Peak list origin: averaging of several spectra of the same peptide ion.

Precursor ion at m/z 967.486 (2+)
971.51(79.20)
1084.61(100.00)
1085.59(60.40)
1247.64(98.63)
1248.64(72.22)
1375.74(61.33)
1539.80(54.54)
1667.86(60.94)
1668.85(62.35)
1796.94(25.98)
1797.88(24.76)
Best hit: HEEYQYLNLVEDIIR
Match confidence: 0.90
Modified residues: none
Elemental formula: C87H132N22O28
Matched intensity: 92%
Backbone bonds with an ion: 6 of 14
Species: Zea mays
Order taken from the database: E3-Y4, N8-R15
Peak labels:
ion	m/z
y8	971.51
y9	1084.61
y10	1247.64
y11	1375.74
y13	1667.86
y14	1796.94
y9 M+1	1085.59
y10 M+1	1248.64
y13 M+1	1668.85
y14 M+1	1797.88

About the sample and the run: Organism(s): Zea mays. Tandem mass spectra were obtained by HCD. The fragment scans are low resolution (about ±0.5 m/z).